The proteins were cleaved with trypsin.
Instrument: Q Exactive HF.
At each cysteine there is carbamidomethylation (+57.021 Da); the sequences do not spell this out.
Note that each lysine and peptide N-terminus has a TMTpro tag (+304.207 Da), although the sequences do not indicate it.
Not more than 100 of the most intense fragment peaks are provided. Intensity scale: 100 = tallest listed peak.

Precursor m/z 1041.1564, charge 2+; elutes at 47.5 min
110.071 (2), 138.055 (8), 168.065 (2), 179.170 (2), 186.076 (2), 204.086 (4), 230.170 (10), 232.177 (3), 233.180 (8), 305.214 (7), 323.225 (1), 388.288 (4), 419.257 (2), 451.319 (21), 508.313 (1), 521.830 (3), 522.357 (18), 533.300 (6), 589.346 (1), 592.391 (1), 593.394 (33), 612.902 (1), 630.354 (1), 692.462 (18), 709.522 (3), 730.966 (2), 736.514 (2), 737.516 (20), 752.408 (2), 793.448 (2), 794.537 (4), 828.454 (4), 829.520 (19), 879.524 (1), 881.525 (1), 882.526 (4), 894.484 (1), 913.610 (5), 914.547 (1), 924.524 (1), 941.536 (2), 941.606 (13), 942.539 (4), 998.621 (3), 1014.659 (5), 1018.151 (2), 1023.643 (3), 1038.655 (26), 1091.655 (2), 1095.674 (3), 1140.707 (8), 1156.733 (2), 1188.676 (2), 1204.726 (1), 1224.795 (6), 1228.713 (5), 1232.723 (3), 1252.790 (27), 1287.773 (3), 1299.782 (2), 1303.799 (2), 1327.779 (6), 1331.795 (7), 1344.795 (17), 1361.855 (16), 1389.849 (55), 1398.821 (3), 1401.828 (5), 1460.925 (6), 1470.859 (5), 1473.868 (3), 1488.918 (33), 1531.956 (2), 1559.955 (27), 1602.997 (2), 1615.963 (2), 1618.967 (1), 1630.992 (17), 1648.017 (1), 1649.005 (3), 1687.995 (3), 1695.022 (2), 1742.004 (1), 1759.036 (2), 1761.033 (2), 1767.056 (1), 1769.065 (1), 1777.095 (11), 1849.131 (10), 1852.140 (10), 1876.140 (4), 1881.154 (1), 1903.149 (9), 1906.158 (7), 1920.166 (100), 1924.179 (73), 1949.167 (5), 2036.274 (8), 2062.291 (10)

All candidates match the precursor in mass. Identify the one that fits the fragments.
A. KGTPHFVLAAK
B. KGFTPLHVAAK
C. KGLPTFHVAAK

B
Matched fragment ions of the b and y series: 10 for A, 16 for B and 14 for C.

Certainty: 99%
Peak assignments: 1389.85 b7, 593.39 y3, 1488.92 b8, 1559.96 b9, 1252.79 b6, 451.32 y1, 737.52 b1, 829.52 y5, 692.46 y4, 522.36 y2, 1630.99 b10, 1344.80 y10, 1361.86 a7, 941.61 b3, 1140.71 y8, 305.21 whole tag, 1327.78 y10-NH3, 1224.80 a6, 1460.93 a8, 913.61 a3, 794.54 b2, 709.52 a1, 1287.77 y9, 1603.00 a10, 110.07 imm H, 1531.96 a9, 589.35 internal-PLHVAA